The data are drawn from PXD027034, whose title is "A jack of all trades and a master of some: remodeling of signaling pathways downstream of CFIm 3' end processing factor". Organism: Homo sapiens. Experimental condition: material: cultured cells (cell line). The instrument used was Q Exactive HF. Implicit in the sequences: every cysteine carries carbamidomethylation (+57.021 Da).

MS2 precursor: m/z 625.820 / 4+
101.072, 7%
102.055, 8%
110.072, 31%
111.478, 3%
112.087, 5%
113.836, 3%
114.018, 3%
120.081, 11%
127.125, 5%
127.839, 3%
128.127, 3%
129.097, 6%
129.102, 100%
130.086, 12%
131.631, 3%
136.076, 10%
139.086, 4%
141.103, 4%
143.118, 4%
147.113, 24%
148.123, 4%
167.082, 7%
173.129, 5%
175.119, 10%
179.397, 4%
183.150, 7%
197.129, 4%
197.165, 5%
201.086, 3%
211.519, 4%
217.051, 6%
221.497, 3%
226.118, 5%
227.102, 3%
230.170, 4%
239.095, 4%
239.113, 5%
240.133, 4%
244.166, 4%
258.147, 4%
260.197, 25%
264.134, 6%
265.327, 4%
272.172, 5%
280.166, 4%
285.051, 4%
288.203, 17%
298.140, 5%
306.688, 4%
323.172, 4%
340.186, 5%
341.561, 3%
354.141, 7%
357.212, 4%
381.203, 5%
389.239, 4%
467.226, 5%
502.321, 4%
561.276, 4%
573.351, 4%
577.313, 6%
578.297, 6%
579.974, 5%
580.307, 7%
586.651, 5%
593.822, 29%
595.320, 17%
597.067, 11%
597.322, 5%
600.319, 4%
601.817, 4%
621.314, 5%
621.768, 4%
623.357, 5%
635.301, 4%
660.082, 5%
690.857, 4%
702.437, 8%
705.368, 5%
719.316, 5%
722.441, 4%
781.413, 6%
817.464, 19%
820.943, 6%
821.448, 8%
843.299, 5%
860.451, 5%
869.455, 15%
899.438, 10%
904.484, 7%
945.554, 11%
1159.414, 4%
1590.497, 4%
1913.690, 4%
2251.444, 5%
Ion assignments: -
Leading candidate: unidentified